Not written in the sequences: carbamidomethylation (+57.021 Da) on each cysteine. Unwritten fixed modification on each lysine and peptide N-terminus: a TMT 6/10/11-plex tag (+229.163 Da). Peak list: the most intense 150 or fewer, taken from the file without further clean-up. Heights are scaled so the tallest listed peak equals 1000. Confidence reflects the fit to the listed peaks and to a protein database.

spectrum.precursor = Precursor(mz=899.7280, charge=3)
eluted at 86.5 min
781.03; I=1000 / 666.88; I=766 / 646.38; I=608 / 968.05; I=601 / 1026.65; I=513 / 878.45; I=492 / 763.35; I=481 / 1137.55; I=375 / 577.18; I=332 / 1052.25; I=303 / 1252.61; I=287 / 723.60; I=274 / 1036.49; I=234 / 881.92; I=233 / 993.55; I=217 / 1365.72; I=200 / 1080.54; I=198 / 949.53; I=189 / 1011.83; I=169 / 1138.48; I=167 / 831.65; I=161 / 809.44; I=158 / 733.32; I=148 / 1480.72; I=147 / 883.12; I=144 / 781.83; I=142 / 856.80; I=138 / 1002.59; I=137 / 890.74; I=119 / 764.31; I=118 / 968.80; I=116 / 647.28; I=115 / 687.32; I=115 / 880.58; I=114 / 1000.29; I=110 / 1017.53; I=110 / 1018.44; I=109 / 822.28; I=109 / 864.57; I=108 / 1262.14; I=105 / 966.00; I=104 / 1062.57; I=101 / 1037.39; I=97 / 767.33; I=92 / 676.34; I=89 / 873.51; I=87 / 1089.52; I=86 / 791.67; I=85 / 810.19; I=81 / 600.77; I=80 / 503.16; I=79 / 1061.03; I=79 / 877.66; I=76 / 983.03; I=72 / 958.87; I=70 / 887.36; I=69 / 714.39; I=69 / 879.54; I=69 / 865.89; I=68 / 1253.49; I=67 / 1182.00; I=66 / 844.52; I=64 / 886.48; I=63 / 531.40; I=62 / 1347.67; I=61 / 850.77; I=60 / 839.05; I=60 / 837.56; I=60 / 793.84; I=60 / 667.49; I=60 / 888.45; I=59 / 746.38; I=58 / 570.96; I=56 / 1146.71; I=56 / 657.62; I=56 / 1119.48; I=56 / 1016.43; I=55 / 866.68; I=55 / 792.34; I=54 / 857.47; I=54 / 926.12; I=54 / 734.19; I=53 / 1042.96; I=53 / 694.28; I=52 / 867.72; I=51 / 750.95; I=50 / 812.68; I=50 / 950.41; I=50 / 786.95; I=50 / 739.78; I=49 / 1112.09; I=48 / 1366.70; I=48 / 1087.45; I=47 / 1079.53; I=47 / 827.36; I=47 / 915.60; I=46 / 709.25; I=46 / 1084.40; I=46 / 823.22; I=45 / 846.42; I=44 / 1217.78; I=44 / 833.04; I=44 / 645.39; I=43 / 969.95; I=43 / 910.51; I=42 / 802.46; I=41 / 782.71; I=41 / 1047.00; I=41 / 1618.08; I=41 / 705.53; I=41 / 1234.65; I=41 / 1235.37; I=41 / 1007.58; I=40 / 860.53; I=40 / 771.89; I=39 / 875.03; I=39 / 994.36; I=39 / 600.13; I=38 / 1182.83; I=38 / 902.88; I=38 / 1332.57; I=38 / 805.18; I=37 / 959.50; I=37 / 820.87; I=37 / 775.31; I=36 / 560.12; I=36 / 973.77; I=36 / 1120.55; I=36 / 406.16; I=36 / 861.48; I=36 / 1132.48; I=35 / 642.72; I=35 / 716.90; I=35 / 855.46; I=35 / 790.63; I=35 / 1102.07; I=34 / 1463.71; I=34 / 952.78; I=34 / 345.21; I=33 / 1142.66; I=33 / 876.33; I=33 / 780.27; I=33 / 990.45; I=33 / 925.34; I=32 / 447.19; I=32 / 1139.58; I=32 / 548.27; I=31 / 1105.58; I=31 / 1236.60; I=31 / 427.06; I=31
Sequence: DWDSPYSHDLDTSADSVGNACR
Estimated confidence: 0.99
Molecular formula: C109[13C]4H166N31[15N]O43S
Precursor mass error: +0.4 ppm
Share of listed intensity explained: 62%
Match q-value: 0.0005
From protein: 5'-3' exonuclease PLD3 (PLD3, Q8IV08)
Organism: Homo sapiens
Order not shown by the fragments: P5-Y6, A20-C21
Assignments:
781.03: b11++
666.88: b9++
646.38: b3
968.05: b15++
1026.65: y19++
878.45: y8
763.35: y7
1137.55: y11
577.18: y5
1052.25: b17-H2O++
1252.61: y12
723.60: b10++
1036.49: y10
993.55: b6
1365.72: y13
1080.54: b7
949.53: y9
1011.83: b16++
1138.48: y11 iso1
831.65: b12++
809.44: y15++
733.32: b4
1480.72: y14
1002.59: b16-H2O++
764.31: y7 iso1
647.28: b3 iso1
1017.53: y19-H2O++
1262.14: b21++
1062.57: b7-H2O
1037.39: y10 iso1
676.34: y6
1089.52: b18++
1061.03: b17++
983.03: y18++
879.54: y8 iso1
1253.49: y12 iso1
531.40: b2
746.38: y7-NH3
734.19: b4 iso1
950.41: y9 iso1
1366.70: y13 iso1
910.51: b14++
994.36: b6 iso1
1332.57: b9
406.16: y3
345.21: b1

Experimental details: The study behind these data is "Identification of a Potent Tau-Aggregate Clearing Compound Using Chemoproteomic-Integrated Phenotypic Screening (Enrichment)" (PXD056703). Organism: Homo sapiens. Sample details: strain: SH-SY5Y; material: cell lysate; extract: streptavidin enrichment of probe-labelled proteins. Digested with trypsin. Measured on Orbitrap Fusion Lumos (CID). Low-resolution MS/MS; allow 0.5 m/z on fragment masses.